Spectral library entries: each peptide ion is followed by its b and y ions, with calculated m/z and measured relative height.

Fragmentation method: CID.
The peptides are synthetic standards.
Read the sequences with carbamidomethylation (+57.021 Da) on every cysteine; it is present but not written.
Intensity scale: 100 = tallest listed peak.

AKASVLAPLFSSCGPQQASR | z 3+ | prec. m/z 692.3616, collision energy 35
200.14 1 b2
229.14 1 b5^2
231.13 1 y4^2
262.15 16 y2
271.18 1 b3
295.16 1 y5^2
321.20 1 b7^2
333.19 18 y3
343.68 12 y6^2
358.21 4 b4
369.73 1 b8^2
372.19 16 y7^2
426.27 2 b9^2
452.21 25 y8^2
457.28 5 b5
461.25 20 y4
495.72 22 y9^2
499.81 13 b10^2
539.24 16 y10^2
543.32 13 b11^2
570.36 24 b6
586.84 12 b12^2
589.31 5 y5
612.77 20 y11^2
641.40 58 b7
669.32 7 y12^2
686.36 29 y6
695.36 1 b14^2
717.84 100 y13^2
738.45 2 b8
743.38 76 y7
753.36 34 y14^2
807.92 16 b16^2
809.90 8 y15^2
851.53 15 b9
859.44 2 y16^2
871.95 10 b17^2
903.41 38 y8
907.47 27 b18^2
938.47 6 y18^2
950.98 17 b19^2
990.44 16 y9
998.60 16 b10
1002.52 1 y19^2
1077.47 16 y10
1085.64 14 b11
1172.67 7 b12
1224.54 3 y11
1332.70 7 b13
1337.63 1 y12
1389.72 5 b14
1434.68 1 y13
1486.77 1 b15
1614.83 1 b16

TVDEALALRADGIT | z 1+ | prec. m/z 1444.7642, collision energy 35
445.19 1 b4
476.24 1 y5
516.23 1 b5
629.31 1 b6
632.34 1 y6
700.35 1 b7
745.42 1 y7
813.44 1 b8
816.46 1 y8
929.54 1 y9
969.54 7 b9
1000.58 23 y10
1040.57 2 b10
1129.62 49 y11
1155.60 100 b11
1212.62 5 b12
1244.65 3 y12
1325.71 18 b13
1343.72 12 y13

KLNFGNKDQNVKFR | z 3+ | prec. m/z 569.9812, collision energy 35
161.60 1 y2^2
175.12 6 y1
242.19 3 b2
252.15 1 b4^2
275.18 1 y4^2
322.19 10 y2
332.20 2 y5^2
356.23 2 b3
396.23 12 y6^2
450.28 24 y3
453.74 8 y7^2
459.25 8 b8^2
503.30 6 b4
517.79 9 y8^2
523.27 3 b9^2
549.35 25 y4
560.32 15 b5
574.81 1 y9^2
580.30 4 b10^2
603.32 16 y10^2
629.83 4 b11^2
663.39 13 y5
674.36 6 b6
676.86 38 y11^2
733.88 54 y12^2
767.41 6 b13^2
790.42 100 y13^2
791.45 28 y6
802.46 6 b7
906.48 9 y7
917.48 10 b8
1034.57 2 y8
1045.54 1 b9
1148.62 1 y9
1159.59 1 b10
1205.64 1 y10
1258.65 1 b11

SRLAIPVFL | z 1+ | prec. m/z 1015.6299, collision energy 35
357.22 10 b3
378.24 1 y3
428.26 36 b4
475.29 93 y4
541.35 100 b5
588.38 13 y5
638.40 6 b6
659.41 1 y6
737.47 27 b7
772.50 1 y7
884.54 100 b8
928.60 9 y8

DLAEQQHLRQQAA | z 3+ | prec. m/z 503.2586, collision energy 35
161.09 2 y2
229.12 15 b2
287.16 1 y5^2
289.15 5 y3
300.16 4 b3
412.23 2 y7^2
417.21 2 y4
429.20 3 b4
468.23 8 b8^2
476.26 8 y8^2
540.29 6 y9^2
546.28 1 b9^2
557.26 1 b5
573.31 1 y5
604.81 17 y10^2
610.31 1 b10^2
640.33 100 y11^2
674.34 9 b11^2
685.32 1 b6
686.39 1 y6
696.87 1 y12^2
709.86 17 b12^2
822.37 1 b7
823.45 1 y7
935.46 1 b8

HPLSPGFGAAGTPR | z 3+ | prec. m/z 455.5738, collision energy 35
175.12 3 y1
187.11 2 y3^2
218.12 1 b4^2
235.12 2 b2
251.14 5 y5^2
266.65 1 b5^2
272.17 5 y2
286.66 3 y6^2
295.16 1 b6^2
315.17 5 y7^2
348.20 1 b3
368.69 5 b7^2
373.22 9 y3
397.20 15 b8^2
417.22 5 y9^2
430.24 54 y4
432.72 62 b9^2
435.24 10 b4
468.24 100 b10^2
496.75 14 b11^2
501.28 20 y5
509.26 1 y11^2
532.29 1 b5
547.27 6 b12^2
565.80 3 y12^2
572.32 3 y6
589.31 5 b6
595.80 1 b13^2
614.33 1 y13^2
629.34 2 y7
736.38 5 b7
776.40 1 y8
793.40 8 b8
833.43 1 y9
864.44 5 b9

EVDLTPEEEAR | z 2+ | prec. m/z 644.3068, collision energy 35
229.12 2 b2
246.16 1 y2
317.15 1 y5^2
344.15 4 b3
365.67 1 y6^2
375.20 2 y3
416.20 1 y7^2
457.23 7 b4
472.74 1 y8^2
504.24 2 y4
530.25 4 y9^2
558.28 23 b5
633.28 1 y5
655.33 1 b6
730.34 100 y6
784.37 1 b7
831.38 34 y7
913.41 1 b8
944.47 3 y8
1042.46 1 b9
1059.50 10 y9
1113.49 1 b10
1158.56 1 y10

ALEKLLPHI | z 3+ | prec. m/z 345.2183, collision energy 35
132.10 1 y1
183.61 2 y3^2
185.13 21 b2
240.15 4 y4^2
269.16 2 y2
278.18 2 b5^2
296.69 1 y5^2
314.17 1 b3
334.72 20 b6^2
360.74 4 y6^2
366.21 60 y3
383.25 1 b7^2
425.26 100 y7^2
442.27 2 b4
451.78 5 b8^2
479.30 4 y4
481.81 29 y8^2
555.35 12 b5
592.38 3 y5
668.43 1 b6
720.48 1 y6
765.49 1 b7

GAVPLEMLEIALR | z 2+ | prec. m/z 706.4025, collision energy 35
228.13 1 b3
288.20 3 y2
325.19 1 b4
359.24 3 y3
423.25 1 y7^2
438.27 1 b5
472.32 4 y4
487.77 1 y8^2
544.31 1 y9^2
567.31 2 b6
592.84 100 y10^2
601.37 4 y5
642.37 7 y11^2
677.89 3 y12^2
698.35 2 b7
714.45 2 y6
811.44 3 b8
845.49 3 y7
940.48 3 b9
974.53 3 y8
1053.56 3 b10
1087.62 1 y9
1124.60 5 b11
1184.67 15 y10
1237.69 2 b12
1283.74 1 y11

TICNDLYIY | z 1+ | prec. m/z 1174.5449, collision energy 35
375.17 1 b3
458.23 3 y3
489.21 2 b4
571.31 3 y4
604.24 9 b5
686.34 1 y5
717.32 12 b6
800.38 3 y6
880.39 47 b7
960.41 10 y7
993.47 100 b8
1073.50 1 y8

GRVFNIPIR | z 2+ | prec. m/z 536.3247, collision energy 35
175.12 44 y1
214.13 17 b2
287.66 1 b5^2
288.20 2 y2
306.70 1 y5^2
313.20 4 b3
344.20 4 b6^2
380.23 1 y6^2
385.26 75 y3
392.73 7 b7^2
429.76 1 y7^2
449.27 2 b8^2
460.27 5 b4
498.34 30 y4
507.81 8 y8^2
574.31 28 b5
612.38 45 y5
687.39 100 b6
759.45 75 y6
784.45 4 b7
858.52 84 y7
897.53 84 b8

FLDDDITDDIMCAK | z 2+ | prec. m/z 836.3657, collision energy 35
261.16 3 b2
376.19 5 b3
378.18 11 y3
426.68 1 y7^2
477.21 1 y8^2
491.21 7 b4
509.22 26 y4
533.75 1 y9^2
591.26 1 y10^2
606.24 15 b5
622.31 10 y5
648.78 3 y11^2
706.29 3 y12^2
719.32 24 b6
737.33 14 y6
762.83 4 y13^2
820.37 7 b7
852.36 26 y7
935.40 9 b8
953.41 100 y8
1050.43 7 b9
1066.49 24 y9
1163.51 14 b10
1181.52 16 y10
1294.55 8 b11
1296.54 13 y11
1411.57 39 y12
1454.58 5 b12
1524.66 1 y13
1525.62 5 b13

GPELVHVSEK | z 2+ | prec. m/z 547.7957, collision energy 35
155.08 1 b2
276.16 3 y2
284.12 30 b3
300.16 2 y5^2
317.17 1 b6^2
349.70 1 y6^2
363.19 34 y3
366.71 1 b7^2
397.21 18 b4
406.24 2 y7^2
410.22 1 b8^2
462.26 54 y4
470.76 9 y8^2
474.74 1 b9^2
496.28 20 b5
519.28 20 y9^2
599.31 100 y5
633.34 24 b6
698.38 93 y6
732.40 37 b7
811.47 53 y7
819.44 8 b8
940.51 22 y8
948.48 18 b9
1037.56 1 y9